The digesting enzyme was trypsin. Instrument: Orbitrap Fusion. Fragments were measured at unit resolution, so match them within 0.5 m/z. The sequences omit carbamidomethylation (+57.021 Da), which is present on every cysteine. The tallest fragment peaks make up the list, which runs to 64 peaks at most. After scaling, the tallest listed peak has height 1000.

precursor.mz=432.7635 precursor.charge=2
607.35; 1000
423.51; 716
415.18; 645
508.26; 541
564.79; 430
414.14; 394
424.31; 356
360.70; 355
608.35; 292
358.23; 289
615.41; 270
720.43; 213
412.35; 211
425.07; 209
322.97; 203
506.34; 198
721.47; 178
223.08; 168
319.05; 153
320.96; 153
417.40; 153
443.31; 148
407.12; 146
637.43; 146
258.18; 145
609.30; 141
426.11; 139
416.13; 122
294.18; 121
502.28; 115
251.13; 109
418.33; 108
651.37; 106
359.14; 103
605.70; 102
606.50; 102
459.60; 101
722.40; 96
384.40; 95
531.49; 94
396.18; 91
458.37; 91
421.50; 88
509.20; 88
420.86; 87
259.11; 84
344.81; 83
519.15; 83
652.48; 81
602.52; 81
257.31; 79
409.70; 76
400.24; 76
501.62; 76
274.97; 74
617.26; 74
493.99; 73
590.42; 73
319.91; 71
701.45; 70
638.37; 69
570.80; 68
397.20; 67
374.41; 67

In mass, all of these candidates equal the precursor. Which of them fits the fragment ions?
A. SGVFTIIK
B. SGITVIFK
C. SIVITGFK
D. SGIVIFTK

B, peptide SGITVIFK. How many b and y ions match? 3 for A, 9 for B, 1 for C and 6 for D.

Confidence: 99%
Annotated peaks: 607.35 [y5+], 423.51 [precursor-H2O++], 360.70 [y6++], 608.35 [y5+ 13C], 720.43 [y6+], 506.34 [y4+], 407.12 [y3+], 258.18 [b3+], 294.18 [y2+], 590.42 [y5-NH3+]